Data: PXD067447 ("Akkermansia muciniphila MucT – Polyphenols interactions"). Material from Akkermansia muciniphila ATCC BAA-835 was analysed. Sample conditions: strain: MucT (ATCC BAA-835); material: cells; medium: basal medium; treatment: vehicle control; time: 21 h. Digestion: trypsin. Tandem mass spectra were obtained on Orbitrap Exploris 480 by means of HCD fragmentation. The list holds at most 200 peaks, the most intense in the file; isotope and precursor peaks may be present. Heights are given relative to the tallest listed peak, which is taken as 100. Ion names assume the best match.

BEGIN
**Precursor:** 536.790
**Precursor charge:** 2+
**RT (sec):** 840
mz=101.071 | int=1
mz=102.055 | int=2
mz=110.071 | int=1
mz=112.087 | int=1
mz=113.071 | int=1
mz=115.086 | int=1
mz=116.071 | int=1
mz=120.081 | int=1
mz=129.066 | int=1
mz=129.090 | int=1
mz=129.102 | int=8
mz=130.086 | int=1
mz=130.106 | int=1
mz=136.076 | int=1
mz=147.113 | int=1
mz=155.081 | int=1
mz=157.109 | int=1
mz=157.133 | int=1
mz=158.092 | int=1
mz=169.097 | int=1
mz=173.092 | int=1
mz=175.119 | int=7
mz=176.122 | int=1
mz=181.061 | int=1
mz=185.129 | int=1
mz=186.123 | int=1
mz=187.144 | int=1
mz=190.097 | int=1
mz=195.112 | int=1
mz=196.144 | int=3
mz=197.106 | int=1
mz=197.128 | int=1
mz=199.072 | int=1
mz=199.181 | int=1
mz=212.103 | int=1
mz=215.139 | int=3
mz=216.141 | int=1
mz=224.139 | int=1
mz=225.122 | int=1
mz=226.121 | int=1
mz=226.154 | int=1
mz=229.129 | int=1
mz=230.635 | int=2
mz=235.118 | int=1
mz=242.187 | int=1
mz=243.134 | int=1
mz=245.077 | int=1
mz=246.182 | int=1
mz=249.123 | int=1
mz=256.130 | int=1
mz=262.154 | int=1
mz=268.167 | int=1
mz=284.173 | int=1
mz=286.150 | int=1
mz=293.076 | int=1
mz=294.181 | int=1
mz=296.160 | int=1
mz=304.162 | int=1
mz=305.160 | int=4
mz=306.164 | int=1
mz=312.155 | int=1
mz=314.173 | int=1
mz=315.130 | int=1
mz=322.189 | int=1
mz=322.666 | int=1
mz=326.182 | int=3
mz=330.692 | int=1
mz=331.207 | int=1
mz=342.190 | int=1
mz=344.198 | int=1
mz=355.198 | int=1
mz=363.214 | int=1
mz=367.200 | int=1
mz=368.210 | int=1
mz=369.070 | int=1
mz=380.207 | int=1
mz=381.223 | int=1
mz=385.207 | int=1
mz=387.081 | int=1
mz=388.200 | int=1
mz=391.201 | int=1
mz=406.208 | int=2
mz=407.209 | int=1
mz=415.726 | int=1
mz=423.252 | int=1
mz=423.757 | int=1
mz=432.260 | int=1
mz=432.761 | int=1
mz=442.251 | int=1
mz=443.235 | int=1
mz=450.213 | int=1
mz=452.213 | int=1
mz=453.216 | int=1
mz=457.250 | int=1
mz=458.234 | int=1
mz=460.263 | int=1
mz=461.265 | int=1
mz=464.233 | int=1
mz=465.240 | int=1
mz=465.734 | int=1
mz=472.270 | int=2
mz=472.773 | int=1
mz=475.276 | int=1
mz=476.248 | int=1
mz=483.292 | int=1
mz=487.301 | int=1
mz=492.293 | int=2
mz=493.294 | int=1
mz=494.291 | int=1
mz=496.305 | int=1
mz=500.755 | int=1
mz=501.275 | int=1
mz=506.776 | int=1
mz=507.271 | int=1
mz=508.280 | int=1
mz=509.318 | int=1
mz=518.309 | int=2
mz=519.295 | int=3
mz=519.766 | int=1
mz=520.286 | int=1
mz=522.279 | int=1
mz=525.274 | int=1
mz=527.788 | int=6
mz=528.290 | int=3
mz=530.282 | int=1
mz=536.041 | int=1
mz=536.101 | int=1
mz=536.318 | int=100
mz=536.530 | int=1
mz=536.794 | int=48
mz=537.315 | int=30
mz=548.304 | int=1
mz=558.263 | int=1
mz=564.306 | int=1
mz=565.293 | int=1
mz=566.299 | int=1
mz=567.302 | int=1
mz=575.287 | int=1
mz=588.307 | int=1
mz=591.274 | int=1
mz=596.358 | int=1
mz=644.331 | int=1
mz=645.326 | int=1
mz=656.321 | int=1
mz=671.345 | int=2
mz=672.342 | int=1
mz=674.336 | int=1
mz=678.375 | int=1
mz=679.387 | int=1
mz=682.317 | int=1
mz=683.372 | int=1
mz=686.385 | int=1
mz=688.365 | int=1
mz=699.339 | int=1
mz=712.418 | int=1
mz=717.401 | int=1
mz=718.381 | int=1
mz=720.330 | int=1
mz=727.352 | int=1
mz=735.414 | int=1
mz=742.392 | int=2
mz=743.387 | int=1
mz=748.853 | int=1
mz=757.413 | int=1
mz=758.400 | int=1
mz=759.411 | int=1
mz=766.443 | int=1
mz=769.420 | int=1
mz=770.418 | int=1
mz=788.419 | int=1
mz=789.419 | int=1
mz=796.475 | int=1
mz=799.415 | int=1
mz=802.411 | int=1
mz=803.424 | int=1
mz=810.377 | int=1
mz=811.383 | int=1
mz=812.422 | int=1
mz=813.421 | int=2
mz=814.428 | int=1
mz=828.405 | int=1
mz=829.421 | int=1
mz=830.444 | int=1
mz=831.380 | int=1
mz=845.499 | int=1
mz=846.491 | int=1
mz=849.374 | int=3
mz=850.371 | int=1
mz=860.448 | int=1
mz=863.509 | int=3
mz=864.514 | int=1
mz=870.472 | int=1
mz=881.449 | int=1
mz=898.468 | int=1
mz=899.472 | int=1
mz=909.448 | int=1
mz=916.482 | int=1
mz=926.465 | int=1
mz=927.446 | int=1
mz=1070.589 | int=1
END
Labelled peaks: 175.119 (y(1) +R) | 304.162 (y(2) +E) | 460.263 (y(3) +R) | 575.287 (y(4) +D) | 688.365 (y(5) +L) | 759.411 (y(6) +A) | 380.207 (y(6) 2+) | 830.444 (y(7) +A) | 415.726 (y(7) 2+) | 472.270 (y(8) 2+ +L) | 243.134 (b(2) +EL) | 314.173 (b(3) +A) | 385.207 (b(4) +A) | 769.420 (b(7) +LDR) | 898.468 (b(8) +E) | 157.109 (y(1)-H2O) | 158.092 (y(1)-NH3) | 286.150 (y(2)-H2O) | 442.251 (y(3)-H2O) | 443.235 (y(3)-NH3) | 558.263 (y(4)-NH3) | 671.345 (y(5)-NH3) | 742.392 (y(6)-NH3) | 813.421 (y(7)-NH3) | 225.122 (b(2)-H2O) | 296.160 (b(3)-H2O) | 367.200 (b(4)-H2O) | 102.055 (a(1)) | 215.139 (a(2)) | 870.472 (a(8)) | 527.788 (precursor-H2O 2+) | 536.794 (precursor 2+) | 112.087 (R-NH3 immonium) | 176.122 (y(1) iso1) | 216.141 (a(2) iso1) | 461.265 (y(3) iso1) | 472.773 (y(8) 2+ iso1) | 528.290 (precursor-H2O 2+ iso1) | 672.342 (y(5)-NH3 iso1) | 814.428 (y(7)-NH3 iso1) | 899.472 (b(8) iso1)
Peptide matches:
1. ELAALDRER [confident, 99%]
Modified residues: none | Chemical formula: C44H77N15O16 | Theoretical neutral mass: 1071.5673 Da | Explained intensity: 29% | Backbone bonds with an ion: 8 of 8 | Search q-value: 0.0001 | Protein: Small ribosomal subunit protein uS2 (rpsB, B2UPX6) | Residues: 133-141 | Taxon: Akkermansia muciniphila
Further peaks fit a co-eluting peptide: EDIERGQVIIKPGTVKPHK, charge 4, m/z 536.81; its peaks: 147.113 (y(1)) | 245.077 (b(2)) | 284.173 (y(2)) | 381.223 (y(3)) | 509.318 (y(4)) | 863.509 (y(8)) | 927.446 (b(8))